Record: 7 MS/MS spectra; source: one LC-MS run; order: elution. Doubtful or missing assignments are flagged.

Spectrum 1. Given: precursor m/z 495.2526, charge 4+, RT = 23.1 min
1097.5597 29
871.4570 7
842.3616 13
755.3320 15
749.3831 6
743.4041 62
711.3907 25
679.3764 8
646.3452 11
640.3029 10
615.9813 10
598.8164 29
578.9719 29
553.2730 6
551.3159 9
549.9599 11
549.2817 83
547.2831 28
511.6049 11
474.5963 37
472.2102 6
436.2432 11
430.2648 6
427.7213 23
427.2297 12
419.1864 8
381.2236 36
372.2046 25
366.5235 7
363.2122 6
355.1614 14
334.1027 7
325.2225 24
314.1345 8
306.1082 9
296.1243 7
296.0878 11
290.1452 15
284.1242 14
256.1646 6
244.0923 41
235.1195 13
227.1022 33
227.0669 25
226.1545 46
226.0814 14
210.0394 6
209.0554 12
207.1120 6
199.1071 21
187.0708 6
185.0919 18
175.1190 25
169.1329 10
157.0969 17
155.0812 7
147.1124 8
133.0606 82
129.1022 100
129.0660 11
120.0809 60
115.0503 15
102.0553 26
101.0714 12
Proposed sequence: DQSPEPKVPEQPVKEDR
Reliability: 0.99
Cleavages seen: 12 of 16
Precursor neutral mass: 1976.981 Da
Ion assignments:
y9++: 549.2817
y6: 743.4041
int. PK: 226.1545
b2: 244.0923
y12+++: 474.5963
int. PE: 227.1022
y15+++: 578.9719
y9: 1097.5597
y10++: 598.8164
y4: 547.2831
Imm-E: 102.0553
b2-NH3: 227.0669
y12++: 711.3907
y1: 175.1190
y6++: 372.2046
int. PKV: 325.2225
y7-NH3++: 427.7213
int. PE-CO: 199.1071
int. SP: 185.0919
int. SP-CO: 157.0969
y2: 290.1452
int. PEQ: 355.1614
b2-H2O: 226.0814
y7-H2O++: 427.2297
Imm-Q: 101.0714
y14+++: 549.9599
y5: 646.3452
int. PEPKV: 551.3159
int. SPE: 314.1345
int. PKVPEQ: 679.3764
y3: 419.1864
y7: 871.4570
y9+++: 366.5235
int. SPE-H2O: 296.1243

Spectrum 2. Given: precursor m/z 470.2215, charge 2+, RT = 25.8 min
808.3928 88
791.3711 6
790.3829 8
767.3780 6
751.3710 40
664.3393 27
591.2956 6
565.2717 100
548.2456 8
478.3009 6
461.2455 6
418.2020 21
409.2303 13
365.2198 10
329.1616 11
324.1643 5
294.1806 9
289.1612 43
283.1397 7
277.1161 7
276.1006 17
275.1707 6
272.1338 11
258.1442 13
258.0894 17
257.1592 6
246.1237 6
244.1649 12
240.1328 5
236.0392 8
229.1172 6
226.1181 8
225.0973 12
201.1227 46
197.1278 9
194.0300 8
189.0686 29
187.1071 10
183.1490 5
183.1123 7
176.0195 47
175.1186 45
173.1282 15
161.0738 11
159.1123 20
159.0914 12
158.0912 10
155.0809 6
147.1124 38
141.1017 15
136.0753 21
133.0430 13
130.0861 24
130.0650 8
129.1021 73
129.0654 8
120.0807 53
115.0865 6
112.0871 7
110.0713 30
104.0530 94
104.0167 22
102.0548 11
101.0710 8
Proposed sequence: MGSVFENR
Reliability: 0.99
Cleavages seen: 7 of 7
Precursor neutral mass: 938.428 Da
Ion assignments:
y4: 565.2717
Imm-M: 104.0530
y7: 808.3928
Imm-F: 120.0807
y1: 175.1186
y2: 289.1612
y6: 751.3710
b2: 189.0686
y5: 664.3393
y3: 418.2020
int. SV-CO: 159.1123
b3: 276.1006
b3-H2O: 258.0894
Imm-E: 102.0548
y2-NH3: 272.1338
a2: 161.0738
y1-NH3: 158.0912
int. SV: 187.1071
y7-H2O: 790.3829
y4-NH3: 548.2456
Imm-R-NH3: 112.0871
int. FE: 277.1161
y4++: 283.1397
y7-NH3: 791.3711

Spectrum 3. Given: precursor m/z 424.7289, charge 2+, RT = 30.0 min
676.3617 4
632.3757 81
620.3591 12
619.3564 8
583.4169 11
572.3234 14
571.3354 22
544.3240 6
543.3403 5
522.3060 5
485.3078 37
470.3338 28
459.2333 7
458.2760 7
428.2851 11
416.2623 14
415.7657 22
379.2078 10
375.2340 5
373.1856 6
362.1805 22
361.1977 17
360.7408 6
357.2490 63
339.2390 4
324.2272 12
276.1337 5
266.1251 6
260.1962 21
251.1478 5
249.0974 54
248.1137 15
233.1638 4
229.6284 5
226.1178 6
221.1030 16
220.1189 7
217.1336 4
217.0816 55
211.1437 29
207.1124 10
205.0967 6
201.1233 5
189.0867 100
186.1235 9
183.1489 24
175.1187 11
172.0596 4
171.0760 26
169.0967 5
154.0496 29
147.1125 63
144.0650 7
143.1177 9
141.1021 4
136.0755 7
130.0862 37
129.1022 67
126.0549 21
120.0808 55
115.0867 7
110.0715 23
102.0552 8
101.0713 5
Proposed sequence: SEFGAPIK
Reliability: 0.99
Cleavages seen: 6 of 7
Precursor neutral mass: 847.443 Da
Ion assignments:
a2: 189.0867
y6: 632.3757
y1-H2O: 129.1022
y1: 147.1125
y3: 357.2490
Imm-F: 120.0808
b2: 217.0816
y1-NH3: 130.0862
y5: 485.3078
int. PI: 211.1437
int. PI-CO: 183.1489
y2: 260.1962
y4: 428.2851
Imm-E: 102.0552
int. GAP: 226.1178
int. FGAP: 373.1856
int. FG: 205.0967
int. AP: 169.0967
int. FGA: 276.1337
int. AP-CO: 141.1021
y3-H2O: 339.2390

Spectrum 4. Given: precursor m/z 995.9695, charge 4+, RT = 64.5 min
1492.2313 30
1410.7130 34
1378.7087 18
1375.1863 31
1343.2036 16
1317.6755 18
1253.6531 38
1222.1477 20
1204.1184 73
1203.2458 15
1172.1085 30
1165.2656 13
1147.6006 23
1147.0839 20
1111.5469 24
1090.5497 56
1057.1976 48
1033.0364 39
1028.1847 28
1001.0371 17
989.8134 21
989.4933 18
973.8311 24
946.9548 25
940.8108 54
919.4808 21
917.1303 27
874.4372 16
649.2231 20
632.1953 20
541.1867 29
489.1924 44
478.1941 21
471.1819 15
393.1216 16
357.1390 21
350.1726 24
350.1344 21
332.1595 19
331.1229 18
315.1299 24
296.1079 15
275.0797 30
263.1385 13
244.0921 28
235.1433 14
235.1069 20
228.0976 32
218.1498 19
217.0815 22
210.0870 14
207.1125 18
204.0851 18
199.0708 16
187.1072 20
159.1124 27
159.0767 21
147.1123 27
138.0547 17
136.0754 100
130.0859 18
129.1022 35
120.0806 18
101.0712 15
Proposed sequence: ASSENC(+57.02)YSVYADQVNIDYLM(+15.99)NRPQNLRLEMTAAK
Reliability: 0.45
Lower-ranked matches: ASSENC(+57.02)YSVYADQVNIDYLMNRPQNLRLEM(+15.99)TAAK (0.45)
Same sequence; the site is what is uncertain.
Precursor neutral mass: 3979.849 Da
Ion assignments (best match):
Imm-Y: 136.0754
y20++: 1204.1184
y18++: 1090.5497
y24+++: 940.8108
y27+++: 1057.1976
b5: 489.1924
y17++: 1033.0364
y21++: 1253.6531
y1-H2O: 129.1022
y24++: 1410.7130
b3-H2O: 228.0976
y23++: 1375.1863
y25++: 1492.2313
int. NC(+57.02): 275.0797
y20-CH4SO++: 1172.1085
y26+++: 1028.1847
int. EN: 244.0921
y23+++: 917.1303
y1: 147.1123
int. ADQ: 315.1299
y28+++: 1111.5469
int. YSV: 350.1726
int. SE: 217.0815
b4-H2O: 357.1390
int. YADQ: 478.1941
int. YAD: 350.1344
b2: 159.0767
int. YA: 235.1069
y4-NH3++: 187.1072
y19++: 1147.0839
b6-NH3: 632.1953
b6: 649.2231
y2: 218.1498
int. YSV-H2O: 332.1595
int. SEN: 331.1229
y22++: 1317.6755
y1-NH3: 130.0859
int. YA-CO: 207.1125
y24-CH4SO++: 1378.7087
y17-CH4SO++: 1001.0371
int. SE-H2O: 199.0708
b5-H2O: 471.1819
Imm-Q: 101.0712
int. VY-CO: 235.1433
int. VY: 263.1385

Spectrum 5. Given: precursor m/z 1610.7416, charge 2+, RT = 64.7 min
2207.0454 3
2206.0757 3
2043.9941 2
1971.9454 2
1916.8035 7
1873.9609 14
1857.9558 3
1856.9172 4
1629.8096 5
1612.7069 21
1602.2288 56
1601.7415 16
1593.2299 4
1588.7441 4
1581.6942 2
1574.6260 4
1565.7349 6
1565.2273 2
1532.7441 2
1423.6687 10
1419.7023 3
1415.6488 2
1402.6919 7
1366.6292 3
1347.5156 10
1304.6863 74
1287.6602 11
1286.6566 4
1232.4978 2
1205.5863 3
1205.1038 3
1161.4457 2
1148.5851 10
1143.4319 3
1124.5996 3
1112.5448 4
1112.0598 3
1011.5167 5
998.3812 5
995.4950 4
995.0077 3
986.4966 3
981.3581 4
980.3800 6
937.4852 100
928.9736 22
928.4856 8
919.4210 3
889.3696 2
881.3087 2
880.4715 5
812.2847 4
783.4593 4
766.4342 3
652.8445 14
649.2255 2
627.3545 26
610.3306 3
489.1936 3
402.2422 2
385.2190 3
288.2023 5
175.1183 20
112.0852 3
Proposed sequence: ASSENC(+57.02)YSVYADQVNIDYLMNRPQNLR
Reliability: 0.99
Cleavages seen: 16 of 26
Precursor neutral mass: 3219.469 Da
Ion assignments:
y15++: 937.4852
y10: 1304.6863
prec-NH3++: 1602.2288
y5: 627.3545
y15-NH3++: 928.9736
y1: 175.1183
prec-H2O++: 1601.7415
y15: 1873.9609
y10-NH3: 1287.6602
y23++: 1423.6687
b12: 1347.5156
y15-H2O++: 928.4856
b17: 1916.8035
y11-NH3: 1402.6919
b9-H2O: 980.3800
y13-NH3: 1629.8096
y8-NH3: 1011.5167
y7-NH3: 880.4715
b9: 998.3812
y2: 288.2023
y15-NH3: 1856.9172
y21++: 1286.6566
b7: 812.2847
b14: 1574.6260
b9-NH3: 981.3581
y6: 783.4593
y18-NH3: 2206.0757
y20++: 1205.1038
y22++: 1366.6292
y9-NH3: 1124.5996
y18++: 1112.0598
y16-NH3++: 986.4966
y6-NH3: 766.4342
y16++: 995.0077
y11: 1419.7023
y3-NH3: 385.2190
Imm-R-NH3: 112.0852
y5-NH3: 610.3306
b10-H2O: 1143.4319
b5: 489.1936
b6: 649.2255
b10: 1161.4457
b11: 1232.4978
y3: 402.2422
y16-NH3: 1971.9454
b8-H2O: 881.3087

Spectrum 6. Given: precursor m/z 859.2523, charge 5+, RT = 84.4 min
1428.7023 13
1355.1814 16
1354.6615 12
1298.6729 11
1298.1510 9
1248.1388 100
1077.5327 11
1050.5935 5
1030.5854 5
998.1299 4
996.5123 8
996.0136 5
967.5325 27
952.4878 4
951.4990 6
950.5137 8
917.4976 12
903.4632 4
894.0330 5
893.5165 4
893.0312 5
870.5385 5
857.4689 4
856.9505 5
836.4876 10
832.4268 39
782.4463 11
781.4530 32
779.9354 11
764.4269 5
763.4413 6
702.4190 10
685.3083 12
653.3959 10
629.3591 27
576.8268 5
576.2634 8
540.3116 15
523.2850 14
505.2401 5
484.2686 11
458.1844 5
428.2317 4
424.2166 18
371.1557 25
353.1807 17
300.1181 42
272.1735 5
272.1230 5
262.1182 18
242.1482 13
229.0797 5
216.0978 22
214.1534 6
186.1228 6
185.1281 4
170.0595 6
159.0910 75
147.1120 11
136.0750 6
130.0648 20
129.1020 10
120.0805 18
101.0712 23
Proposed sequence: QLQAVLQWIAASQFNVPMLYFMGDKDGQLEKLPQVSAK
Reliability: 0.90
Cleavages seen: 14 of 37
Precursor neutral mass: 4291.225 Da
Ion assignments:
y22++: 1248.1388
Imm-W: 159.0910
y22+++: 832.4268
b7: 781.4530
y6: 629.3591
b8: 967.5325
a1: 101.0712
int. SQ: 216.0978
b4-NH3: 424.2166
Imm-F: 120.0805
int. FN: 262.1182
b3-NH3: 353.1807
b5: 540.3116
b5-NH3: 523.2850
b2: 242.1482
y19++: 1077.5327
y1: 147.1120
y1-H2O: 129.1020
b6: 653.3959
b8-NH3: 950.5137
y18++ iso1: 996.5123
Imm-Y: 136.0750
b7-H2O: 763.4413
a2: 214.1534
y18++: 996.0136
y8: 870.5385
y16++: 856.9505
b7-NH3: 764.4269
int. IA: 185.1281
y24+++: 903.4632
y25+++: 952.4878

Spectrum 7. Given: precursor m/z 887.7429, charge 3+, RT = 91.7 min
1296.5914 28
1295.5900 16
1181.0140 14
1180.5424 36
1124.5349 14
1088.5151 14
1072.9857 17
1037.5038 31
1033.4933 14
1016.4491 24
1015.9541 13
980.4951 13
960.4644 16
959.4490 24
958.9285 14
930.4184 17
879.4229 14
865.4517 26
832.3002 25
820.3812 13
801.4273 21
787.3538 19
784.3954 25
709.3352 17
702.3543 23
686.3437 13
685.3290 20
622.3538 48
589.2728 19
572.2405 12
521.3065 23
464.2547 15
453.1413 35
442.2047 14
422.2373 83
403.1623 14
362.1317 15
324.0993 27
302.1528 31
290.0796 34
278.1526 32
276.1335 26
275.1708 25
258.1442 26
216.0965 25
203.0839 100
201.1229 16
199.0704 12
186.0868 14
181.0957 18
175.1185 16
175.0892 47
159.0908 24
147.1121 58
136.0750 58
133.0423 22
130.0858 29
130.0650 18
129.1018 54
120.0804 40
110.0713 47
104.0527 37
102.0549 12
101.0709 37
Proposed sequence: MAVSQIDGHMSGQ(+0.98)MVEHLMNSVMK
Reliability: 0.70
Lower-ranked matches: MAVSQIDGHMSGQMVEHLMN(+0.98)SVMK (0.10); MAVSQIDGHMSGQMVEHLMNSVMK as its M+1 isotope (0.10)
Precursor neutral mass: 2660.207 Da
Ion assignments (best match):
b2: 203.0839
y1: 147.1121
y1-H2O: 129.1018
Imm-H: 110.0713
a2: 175.0892
Imm-Q: 101.0709
Imm-M: 104.0527
y21++: 1180.5424
y2: 278.1526
b3: 302.1528
y1-NH3: 130.0858
int. AVS: 258.1442
y18++: 1016.4491
b15++: 787.3538
y19++: 1072.9857
y16++: 930.4184
y6: 709.3352
y4: 464.2547
y9: 1088.5151
y17++: 958.9285
y22+++: 820.3812
Imm-E: 102.0549

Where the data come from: Sample origin: Homo sapiens. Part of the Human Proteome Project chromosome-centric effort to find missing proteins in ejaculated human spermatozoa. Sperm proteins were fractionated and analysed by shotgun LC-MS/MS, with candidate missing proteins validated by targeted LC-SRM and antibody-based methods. Conditions of this sample: material: ejaculated spermatozoa. The sample was digested using trypsin. Frag. method: HCD.